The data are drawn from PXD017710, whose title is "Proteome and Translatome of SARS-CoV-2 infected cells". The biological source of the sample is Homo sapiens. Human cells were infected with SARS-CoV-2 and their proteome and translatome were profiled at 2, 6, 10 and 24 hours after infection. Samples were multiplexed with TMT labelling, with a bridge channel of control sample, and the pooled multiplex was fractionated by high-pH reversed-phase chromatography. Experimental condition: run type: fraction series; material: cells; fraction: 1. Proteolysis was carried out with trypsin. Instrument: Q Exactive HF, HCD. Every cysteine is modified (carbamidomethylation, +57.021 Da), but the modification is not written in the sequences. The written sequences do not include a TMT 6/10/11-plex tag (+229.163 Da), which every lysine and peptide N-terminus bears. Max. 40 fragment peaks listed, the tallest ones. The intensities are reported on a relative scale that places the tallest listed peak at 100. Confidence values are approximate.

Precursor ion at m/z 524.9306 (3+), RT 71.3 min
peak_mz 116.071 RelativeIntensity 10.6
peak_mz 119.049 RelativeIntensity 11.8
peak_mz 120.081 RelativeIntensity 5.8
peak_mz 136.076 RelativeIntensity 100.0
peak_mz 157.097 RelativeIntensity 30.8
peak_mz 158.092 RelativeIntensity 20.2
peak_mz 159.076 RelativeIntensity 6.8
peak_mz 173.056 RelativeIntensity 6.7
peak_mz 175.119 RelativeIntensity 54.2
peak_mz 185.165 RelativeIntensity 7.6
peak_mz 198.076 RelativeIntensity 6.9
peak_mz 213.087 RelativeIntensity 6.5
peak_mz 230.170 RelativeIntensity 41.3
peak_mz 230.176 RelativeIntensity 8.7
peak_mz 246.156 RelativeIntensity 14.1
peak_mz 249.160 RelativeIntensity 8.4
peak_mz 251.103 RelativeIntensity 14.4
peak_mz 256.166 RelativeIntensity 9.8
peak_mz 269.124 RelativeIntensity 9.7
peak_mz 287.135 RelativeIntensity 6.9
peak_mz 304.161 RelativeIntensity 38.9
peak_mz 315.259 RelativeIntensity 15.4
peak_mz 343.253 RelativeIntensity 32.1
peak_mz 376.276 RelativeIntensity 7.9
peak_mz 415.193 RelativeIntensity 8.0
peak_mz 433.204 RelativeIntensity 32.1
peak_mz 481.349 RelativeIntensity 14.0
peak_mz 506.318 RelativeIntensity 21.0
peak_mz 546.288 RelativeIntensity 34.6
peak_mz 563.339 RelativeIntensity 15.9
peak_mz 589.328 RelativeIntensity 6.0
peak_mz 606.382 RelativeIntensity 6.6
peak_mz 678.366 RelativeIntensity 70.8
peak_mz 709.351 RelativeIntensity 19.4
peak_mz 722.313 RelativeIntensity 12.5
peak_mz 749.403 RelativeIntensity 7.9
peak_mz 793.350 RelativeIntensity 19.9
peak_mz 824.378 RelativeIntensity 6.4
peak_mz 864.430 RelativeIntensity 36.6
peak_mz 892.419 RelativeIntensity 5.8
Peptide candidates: {"LYGDADYLEER": "secure"}
Monoisotopic mass: 1571.7670 Da | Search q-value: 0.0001 | Source protein: CTP synthase 1 (CTPS1, P17812) | Measured neutral mass: 1571.770 Da
Assigned peaks:
* 136.076 = imm Y
* 678.366 = b4
* 175.119 = y1
* 230.170 = intact tag
* 304.161 = y2
* 864.430 = b6
* 546.288 = y4
* 343.253 = b1
* 433.204 = y3
* 506.318 = b2
* 158.092 = y1-NH3
* 709.351 = y5
* 563.339 = b3
* 315.259 = a1
* 415.193 = y3-H2O
* 749.403 = b5
* 287.135 = y2-NH3
* 173.056 = internal GD
* 824.378 = y6